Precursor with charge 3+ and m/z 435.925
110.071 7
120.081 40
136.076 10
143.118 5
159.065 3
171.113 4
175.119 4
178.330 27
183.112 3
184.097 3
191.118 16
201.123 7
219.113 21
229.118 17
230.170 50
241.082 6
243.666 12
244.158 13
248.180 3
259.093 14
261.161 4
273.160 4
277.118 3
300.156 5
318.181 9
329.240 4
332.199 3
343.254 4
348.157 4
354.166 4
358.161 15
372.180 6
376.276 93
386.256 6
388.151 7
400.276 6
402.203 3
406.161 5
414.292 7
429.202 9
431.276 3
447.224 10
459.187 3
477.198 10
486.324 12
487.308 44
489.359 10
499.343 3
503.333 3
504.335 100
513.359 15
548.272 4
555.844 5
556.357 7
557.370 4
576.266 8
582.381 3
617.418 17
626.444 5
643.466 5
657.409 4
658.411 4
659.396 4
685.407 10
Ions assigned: {"y2": 504.335, "y1": 376.276, "intact tag": 230.170, "y2-NH3": 487.308, "imm(F)": 120.081, "b2": 219.113, "internal VE": 229.118, "y3": 617.418, "a2": 191.118, "internal VEE": 358.161, "internal EE": 259.093, "y2-NH3^2": 244.158, "y2-H2O": 486.324, "b4": 447.224, "internal AVEE": 429.202, "b3": 318.181, "b5": 576.266, "internal VE-CO": 201.123, "internal EEI": 372.180, "internal EE-H2O": 241.082, "internal AVE": 300.156, "internal AV-CO": 143.118, "internal AV": 171.113, "a5": 548.272, "internal EEI-H2O": 354.166}
Top candidate: FAVEEIIQK[TMT6plex]
Match confidence: confident, 99%
Formula: C58[13C]4H101N12[15N]O17 | Matched intensity: 70% | Backbone bonds with an ion: 7 of 8 | Protein match: Latexin (LXN, Q9BS40) | Protein positions: 56-64 | Observed mass: 1304.753 Da | Order taken from the database: F1-A2

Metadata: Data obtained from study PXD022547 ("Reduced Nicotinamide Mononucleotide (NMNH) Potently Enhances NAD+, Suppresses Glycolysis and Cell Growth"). Species sampled: Homo sapiens. Sample conditions: material: cultured cells. Peptides were generated by digestion with trypsin. MS instrument: Orbitrap Fusion Lumos | fragmentation: HCD.